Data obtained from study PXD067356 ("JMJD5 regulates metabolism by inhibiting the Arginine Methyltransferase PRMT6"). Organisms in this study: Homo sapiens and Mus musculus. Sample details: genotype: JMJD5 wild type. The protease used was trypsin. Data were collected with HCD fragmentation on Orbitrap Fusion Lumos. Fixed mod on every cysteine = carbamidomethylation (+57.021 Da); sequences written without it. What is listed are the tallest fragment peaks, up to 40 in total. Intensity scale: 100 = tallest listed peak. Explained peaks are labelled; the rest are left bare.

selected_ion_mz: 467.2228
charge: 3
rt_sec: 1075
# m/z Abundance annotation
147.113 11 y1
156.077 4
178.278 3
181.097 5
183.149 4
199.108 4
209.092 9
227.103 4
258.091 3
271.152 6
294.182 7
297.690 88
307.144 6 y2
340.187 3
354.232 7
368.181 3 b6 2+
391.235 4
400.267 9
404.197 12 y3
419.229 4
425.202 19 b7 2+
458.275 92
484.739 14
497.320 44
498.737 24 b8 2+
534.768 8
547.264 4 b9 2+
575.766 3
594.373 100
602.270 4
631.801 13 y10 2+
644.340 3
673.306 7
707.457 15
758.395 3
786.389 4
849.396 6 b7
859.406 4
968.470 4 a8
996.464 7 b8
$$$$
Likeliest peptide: HNRTPENFPCK, probability 0.99
PTMs: only the fixed ones
Chemical formula: C59H90N20O18S
Precursor mass error: +0.2 ppm
Bonds covered: 6 of 10
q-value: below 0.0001
Stretches of unproven order: N2-E6
Another precursor seems to contribute: EPLPPPRK [z=2] - b2 227.103, b3 340.187, y3 400.267, y4 497.320, y5 594.373, y6 707.457